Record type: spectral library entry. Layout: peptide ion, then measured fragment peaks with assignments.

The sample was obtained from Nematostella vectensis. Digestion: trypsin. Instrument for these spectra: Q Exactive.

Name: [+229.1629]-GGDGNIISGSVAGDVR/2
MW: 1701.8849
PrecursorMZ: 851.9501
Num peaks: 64
102.05 3
110.07 4
112.09 7 R-NH3 immonium
115.09 4
116.07 4
120.08 8
133.04 3
136.08 3
140.05 13
142.10 3
158.09 12 y1-NH3
168.06 3
175.12 29 y1
176.16 9
188.16 7
215.11 6
230.17 45 cleaved tag
232.14 78
257.16 6 y2-NH3
274.19 100 y2
287.19 4 b1
307.10 4
316.22 6 a2
344.21 20 b2
376.27 5
387.25 8
404.19 8
415.25 14
459.24 21 b3
533.23 5
534.32 3
562.32 7
602.31 3 a5
619.34 4
630.30 12 b5
662.27 14
715.39 7 a6
743.39 11 b6
751.37 3
779.37 5
843.85 6
847.42 4 y9
856.47 10 b7
943.50 3 b8
1041.46 7
1074.59 3
1087.55 3 b10
1187.63 3 y12
1244.65 6 y13
1245.66 12
1289.49 8
1360.53 5
1429.71 4 b14
1430.71 18
1472.60 9
1474.55 4
1474.72 3
1528.58 4
1528.73 3
1529.56 3
1545.59 7
1545.75 9
1546.59 25
1685.87 9
Chance of being right: 0.99

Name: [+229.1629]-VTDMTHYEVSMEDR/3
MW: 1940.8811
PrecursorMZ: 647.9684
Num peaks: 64
102.05 1 E immonium
104.05 5 M immonium
110.07 100 H immonium
112.09 3 R-NH3 immonium
116.07 2
120.08 1
136.08 10 Y immonium
158.09 4 y1-NH3
167.09 1
175.12 30 y1
176.16 2
198.08 1
211.12 2 TH-CO internal
219.08 3 SM internal
230.17 8 cleaved tag
239.11 1 TH internal
265.12 2 YE-CO internal
273.12 3 y2-NH3
273.13 3 HY-CO internal
290.14 9 y2
293.11 4 YE internal
301.13 3 HY internal
301.24 2 a1
329.24 4 b1
348.12 2 TDM internal
376.27 3
380.20 1
384.15 2
421.72 2
430.28 2 b2
434.73 3
448.73 6 b6-H2O^2+
473.33 3
525.27 3
545.31 28 b3
550.23 2 y4
602.30 1
615.86 2
637.26 12 y5
653.32 1 b9^2+
676.35 14 b4
715.38 2
733.37 7
736.33 14 y6
749.40 6 a5
759.39 11 b5-H2O
777.40 32 b5
847.36 4 y7-H2O
865.37 18 y7
886.46 9 a6
914.46 15 b6
971.48 1
992.40 1
1010.42 2 y8-H2O
1011.40 1 y8-NH3
1028.43 23 y8
1077.52 3 b7
1165.49 6 y9
1206.57 5 b8
1266.53 1 y10
1374.65 2 b10-H2O
1684.80 2
1784.81 3
1841.92 3
Chance of being right: 0.99